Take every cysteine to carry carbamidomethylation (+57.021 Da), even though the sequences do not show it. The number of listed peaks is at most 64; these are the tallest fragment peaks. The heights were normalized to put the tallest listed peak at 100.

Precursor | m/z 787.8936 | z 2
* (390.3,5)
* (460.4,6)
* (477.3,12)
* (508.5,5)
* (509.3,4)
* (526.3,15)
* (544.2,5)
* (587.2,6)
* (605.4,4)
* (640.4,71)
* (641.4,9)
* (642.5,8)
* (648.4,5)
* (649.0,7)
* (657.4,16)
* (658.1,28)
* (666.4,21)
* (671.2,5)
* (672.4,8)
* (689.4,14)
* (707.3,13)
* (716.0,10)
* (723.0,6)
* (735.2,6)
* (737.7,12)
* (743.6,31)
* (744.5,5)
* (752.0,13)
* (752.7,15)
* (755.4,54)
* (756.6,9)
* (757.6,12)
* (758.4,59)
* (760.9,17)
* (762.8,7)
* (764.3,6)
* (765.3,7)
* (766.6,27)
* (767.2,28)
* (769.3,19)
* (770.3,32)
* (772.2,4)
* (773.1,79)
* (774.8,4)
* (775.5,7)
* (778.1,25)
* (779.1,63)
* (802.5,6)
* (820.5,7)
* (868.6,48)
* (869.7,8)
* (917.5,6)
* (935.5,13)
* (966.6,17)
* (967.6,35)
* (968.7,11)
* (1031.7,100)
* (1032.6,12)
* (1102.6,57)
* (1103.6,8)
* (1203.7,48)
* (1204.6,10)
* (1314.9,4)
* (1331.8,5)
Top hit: SGVQTAYIDYSSKR
Posterior probability: 0.99
Mods: none; Precursor mass error: -0.6 ppm; Protein's organism: Saccharomyces cerevisiae
Peak annotations: y3 (390.3), y4 (477.3), y5 (640.4), y6 (755.4), y7 (868.6), y8 (1031.7), y9 (1102.6), y10 (1203.7), y11 (1331.8), y11 2+ (666.4), y12 2+ (716.0), b6 (544.2), b7 (707.3), b8 (820.5), b9 (935.5), y4-NH3 (460.4), y11-H2O 2+ (657.4), b6-H2O (526.3), b7-H2O (689.4), b8-H2O (802.5), b9-H2O (917.5), p-H2O 2+ (779.1), y5 isotope (641.4), y6 isotope (756.6), y7 isotope (869.7), y8 isotope (1032.6), y9 isotope (1103.6), y10 isotope (1204.6)

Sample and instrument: The sample material stems from Saccharomyces cerevisiae. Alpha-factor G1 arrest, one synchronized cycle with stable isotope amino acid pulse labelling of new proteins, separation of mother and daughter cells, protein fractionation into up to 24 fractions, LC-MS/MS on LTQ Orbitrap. The sample: material: daughter cells; treatment: alpha-factor synchronization; time: one cell cycle after G1 release; fraction: fraction 20. Proteins were cut into peptides with trypsin. MS/MS acquired on LTQ Orbitrap. The fragment scans are low resolution (about ±0.5 m/z).